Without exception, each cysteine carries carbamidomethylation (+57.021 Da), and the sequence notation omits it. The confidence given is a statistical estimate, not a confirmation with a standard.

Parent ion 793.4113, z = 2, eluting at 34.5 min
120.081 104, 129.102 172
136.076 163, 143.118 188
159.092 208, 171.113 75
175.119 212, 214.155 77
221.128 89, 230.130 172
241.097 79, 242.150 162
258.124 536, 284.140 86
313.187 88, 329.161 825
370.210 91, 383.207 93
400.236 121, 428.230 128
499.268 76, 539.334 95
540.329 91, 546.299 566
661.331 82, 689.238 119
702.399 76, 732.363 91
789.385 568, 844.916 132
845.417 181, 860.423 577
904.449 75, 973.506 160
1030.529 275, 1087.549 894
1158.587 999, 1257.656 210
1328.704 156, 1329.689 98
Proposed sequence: WAAVAGGLAGADGQSVR, 99%
Mods: none
Molecular formula: C68H108N22O22
Explained intensity: 80%
Cleavages seen: 12 of 16
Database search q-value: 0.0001
Protein match: Not1 N-terminal domain, CCR4-Not complex component protein (TGGT1_233020, S7WJD8)
Protein positions: 457-473
Neutral mass: 1584.808 Da
Matched peaks: 175.119 y1+, 546.299 y5+, 661.331 y6+, 732.363 y7+, 789.385 y8+, 860.423 y9+, 973.506 y10+, 1030.529 y11+, 1087.549 y12+, 1158.587 y13+, 1257.656 y14+, 1328.704 y15+, 258.124 b2+, 329.161 b3+, 428.230 b4+, 499.268 b5+, 230.130 a2+, 400.236 a4+, 143.118 int(AV-CO), 171.113 int(AV), 242.150 int(AAV), 313.187 int(AAVA), 159.092 imm(W)

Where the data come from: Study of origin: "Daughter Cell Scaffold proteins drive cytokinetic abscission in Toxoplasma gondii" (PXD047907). In terms of species, the sample is from Toxoplasma gondii GT1. The sample: material: tachyzoites. The digest was prepared with trypsin. Spectra were acquired on Q Exactive.